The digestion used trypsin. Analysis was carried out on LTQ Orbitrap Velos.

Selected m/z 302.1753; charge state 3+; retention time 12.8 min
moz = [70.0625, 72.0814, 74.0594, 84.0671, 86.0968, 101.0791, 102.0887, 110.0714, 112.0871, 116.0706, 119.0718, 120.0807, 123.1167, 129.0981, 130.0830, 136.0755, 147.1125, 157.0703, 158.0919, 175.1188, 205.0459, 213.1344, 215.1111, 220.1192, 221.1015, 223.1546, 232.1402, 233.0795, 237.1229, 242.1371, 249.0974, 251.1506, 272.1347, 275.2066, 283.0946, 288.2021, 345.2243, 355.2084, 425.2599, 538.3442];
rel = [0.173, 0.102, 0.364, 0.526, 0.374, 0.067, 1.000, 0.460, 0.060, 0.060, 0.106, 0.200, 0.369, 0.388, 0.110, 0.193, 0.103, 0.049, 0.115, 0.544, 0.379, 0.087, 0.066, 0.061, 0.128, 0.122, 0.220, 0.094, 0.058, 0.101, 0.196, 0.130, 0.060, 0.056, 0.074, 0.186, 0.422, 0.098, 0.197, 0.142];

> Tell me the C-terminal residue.
Arginine [R].

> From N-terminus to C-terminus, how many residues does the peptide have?
7 amino acid residues.

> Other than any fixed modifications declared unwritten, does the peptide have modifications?
None to report.

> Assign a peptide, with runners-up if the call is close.
TQHLHLR (confidence 0.99)

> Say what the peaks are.
74.0594 (a1) | 86.0968 (immonium L/I) | 110.0714 (immonium H) | 112.0871 (immonium R-NH3) | 158.0919 (y1-NH3) | 175.1188 (y1) | 213.1344 (y3++) | 288.2021 (y2) | 425.2599 (y3) | 538.3442 (y4)

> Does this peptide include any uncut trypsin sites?
There are none.

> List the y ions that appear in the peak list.
y1, y2, y3 and y4.